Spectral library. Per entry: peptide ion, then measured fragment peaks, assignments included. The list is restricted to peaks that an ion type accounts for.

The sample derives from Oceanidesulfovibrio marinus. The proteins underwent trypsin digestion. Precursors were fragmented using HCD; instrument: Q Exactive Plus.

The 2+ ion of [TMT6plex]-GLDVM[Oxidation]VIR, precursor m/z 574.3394
158.092 1 y1-17
175.119 10 y1
230.170 5 tag ion
271.176 2 y2-17
287.191 1 b1
515.302 9 b3
542.340 100 precursor-64^2
565.336 2 precursor-18^2
569.376 6 y5-64
586.375 5 a4
614.370 2 b4
633.374 2 y5
697.409 2 b5-64
761.404 2 b5
796.477 3 b6-64
860.479 1 b6
909.560 2 b7-64
P(correct): 99%

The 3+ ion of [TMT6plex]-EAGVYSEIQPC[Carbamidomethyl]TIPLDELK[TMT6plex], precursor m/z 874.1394
101.071 6 Imm-Q
102.055 7 Imm-E
136.076 10 Imm-Y
183.149 8 IP-28 internal
197.128 2 TI-18 internal
199.071 8 SE-18 internal
211.144 4 IP internal
215.139 2 TI internal
217.082 5 SE internal
230.096 6 PC[Carbamidomethyl]-28 internal
230.170 7 tag ion
242.150 9 IQ internal
258.090 16 PC[Carbamidomethyl] internal
326.170 4 PLD internal
341.127 40 PC[Carbamidomethyl]T-18 internal
359.138 21 PC[Carbamidomethyl]T internal
359.211 5 b1
362.133 2 YSE-18 internal
376.275 18 y1
380.143 2 YSE internal
430.249 3 b2
472.223 9 PC[Carbamidomethyl]TI internal
472.286 18 y6^2
487.270 5 b3
489.359 12 y2
528.830 1 y7^2
558.344 3 a4
586.339 25 b4
600.394 2 y3-18
618.401 16 y3
698.888 2 y10-18^2
707.894 10 y10^2
733.429 14 y4
749.403 19 b5
762.918 4 y11-18^2
818.423 8 b6-18
836.434 8 b6
846.513 4 y5
925.551 2 y6-18
937.484 3 a7
943.566 100 y6
947.464 5 b7-18
965.477 49 b7
1050.570 2 a8
1056.649 5 y7
1078.562 22 b8
1157.697 5 y8
1178.625 5 a9
1188.604 2 b9-18
1206.620 48 b9
1414.780 22 y10
P(correct): 99%